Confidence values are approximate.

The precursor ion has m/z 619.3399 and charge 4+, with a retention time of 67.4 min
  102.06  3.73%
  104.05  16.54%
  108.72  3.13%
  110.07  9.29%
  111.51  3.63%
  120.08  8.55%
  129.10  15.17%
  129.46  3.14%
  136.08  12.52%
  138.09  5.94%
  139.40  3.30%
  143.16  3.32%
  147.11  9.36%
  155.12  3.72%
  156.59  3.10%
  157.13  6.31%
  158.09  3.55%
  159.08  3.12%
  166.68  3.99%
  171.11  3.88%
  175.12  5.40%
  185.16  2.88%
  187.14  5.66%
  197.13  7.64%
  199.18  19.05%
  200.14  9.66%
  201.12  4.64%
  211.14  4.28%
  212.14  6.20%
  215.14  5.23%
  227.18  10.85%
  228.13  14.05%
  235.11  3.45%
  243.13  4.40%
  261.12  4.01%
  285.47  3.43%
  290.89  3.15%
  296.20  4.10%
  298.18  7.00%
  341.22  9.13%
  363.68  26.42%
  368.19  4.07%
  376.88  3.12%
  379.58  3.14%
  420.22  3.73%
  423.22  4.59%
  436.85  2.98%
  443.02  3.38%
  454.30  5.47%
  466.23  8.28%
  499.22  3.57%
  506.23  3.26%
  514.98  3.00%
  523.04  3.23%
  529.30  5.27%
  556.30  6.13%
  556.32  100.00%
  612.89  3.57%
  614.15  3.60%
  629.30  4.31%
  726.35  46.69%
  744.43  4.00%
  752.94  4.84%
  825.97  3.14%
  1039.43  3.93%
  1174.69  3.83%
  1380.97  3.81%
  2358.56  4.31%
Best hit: ILNIASEAGVKPLPTMIPYSMTK
Match probability: 0.90
PTMs: none | Theoretical neutral mass: 2473.3324 Da | Explained intensity: 39% | Backbone bonds with an ion: 9 of 22 | Protein: Uncharacterized oxidoreductase YvrD (yvrD, O34782) | Protein positions: 136-158 | Observed mass: 2473.330 Da
Fragment annotation:
147.11,y1
466.23,y4
629.30,y5
726.35,y6
363.68,y6 2+
420.22,y7 2+
227.18,b2
341.22,b3
454.30,b4
752.94,b15 2+
129.10,y1-H2O
199.18,a2
228.13,internal AGV
102.06,immonium E
104.05,immonium M
136.08,immonium Y

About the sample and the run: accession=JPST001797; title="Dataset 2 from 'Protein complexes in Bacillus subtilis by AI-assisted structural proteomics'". Taxon: Bacillus subtilis subsp. subtilis str. 168. Sample conditions: strain: 168; material: cell debris (insoluble fraction); treatment: in-cell crosslinking with DSSO; fraction: SCX 2, SEC 6. Protease for the digest: trypsin. MS/MS acquired on Q Exactive HF.